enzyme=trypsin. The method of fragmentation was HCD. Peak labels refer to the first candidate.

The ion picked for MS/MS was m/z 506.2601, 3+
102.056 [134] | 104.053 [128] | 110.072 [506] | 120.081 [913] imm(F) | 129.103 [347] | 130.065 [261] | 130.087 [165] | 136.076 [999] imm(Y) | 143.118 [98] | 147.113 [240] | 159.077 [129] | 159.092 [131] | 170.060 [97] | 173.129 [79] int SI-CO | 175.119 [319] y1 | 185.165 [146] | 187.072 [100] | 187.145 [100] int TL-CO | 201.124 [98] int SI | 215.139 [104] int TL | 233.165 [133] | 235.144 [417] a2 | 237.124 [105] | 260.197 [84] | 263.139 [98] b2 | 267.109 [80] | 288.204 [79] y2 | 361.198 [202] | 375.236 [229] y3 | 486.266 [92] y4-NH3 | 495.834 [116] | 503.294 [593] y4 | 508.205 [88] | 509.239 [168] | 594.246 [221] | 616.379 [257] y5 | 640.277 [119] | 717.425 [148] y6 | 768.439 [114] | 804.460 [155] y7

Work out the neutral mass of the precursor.
Computed: 1515.758 Da. Method: (m/z − 1.00728) × 3.

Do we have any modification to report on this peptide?
The answer is no.

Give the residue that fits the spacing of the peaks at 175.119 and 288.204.
For a gap of 113.085, the match is leucine or isoleucine (L/I), with residue mass 113.084.

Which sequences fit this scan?
1. YVSDFTSTLQSIR, 0.99

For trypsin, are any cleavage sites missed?
It has none.

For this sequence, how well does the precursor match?
m/z (calc) = 506.2596; error = +1.0 ppm.